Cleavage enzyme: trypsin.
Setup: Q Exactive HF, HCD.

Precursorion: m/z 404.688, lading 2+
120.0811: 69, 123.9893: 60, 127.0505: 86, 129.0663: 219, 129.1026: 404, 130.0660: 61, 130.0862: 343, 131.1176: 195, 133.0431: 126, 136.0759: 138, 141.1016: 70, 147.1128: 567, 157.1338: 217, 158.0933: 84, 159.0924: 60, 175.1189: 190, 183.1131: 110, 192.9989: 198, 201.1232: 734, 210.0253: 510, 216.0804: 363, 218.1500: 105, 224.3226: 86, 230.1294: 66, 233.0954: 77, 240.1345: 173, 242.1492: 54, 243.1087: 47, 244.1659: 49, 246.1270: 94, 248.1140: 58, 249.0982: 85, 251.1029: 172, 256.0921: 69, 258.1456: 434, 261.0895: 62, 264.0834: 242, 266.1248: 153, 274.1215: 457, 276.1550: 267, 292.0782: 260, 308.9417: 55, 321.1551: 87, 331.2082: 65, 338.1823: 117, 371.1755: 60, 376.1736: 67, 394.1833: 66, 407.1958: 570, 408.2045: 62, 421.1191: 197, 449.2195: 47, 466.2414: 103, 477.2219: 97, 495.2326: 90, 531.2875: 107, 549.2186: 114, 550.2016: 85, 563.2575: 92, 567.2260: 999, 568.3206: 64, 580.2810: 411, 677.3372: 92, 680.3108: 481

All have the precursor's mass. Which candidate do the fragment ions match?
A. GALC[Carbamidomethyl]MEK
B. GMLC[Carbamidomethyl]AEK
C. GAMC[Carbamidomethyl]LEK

Best fit: A

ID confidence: secure, 99%
Annotation:
- y4, 567.2260
- y3, 407.1958
- y1, 147.1128
- y5, 680.3108
- y2-H2O, 258.1456
- y1-H2O, 129.1026
- y1-NH3, 130.0862
- y2, 276.1550
- b2, 129.0663
- int C[Carbamidomethyl]ME, 421.1191
- imm C(cam), 133.0431
- y4-H2O, 549.2186
- y4-NH3, 550.2016
- y6 2+, 376.1736
- b3, 242.1492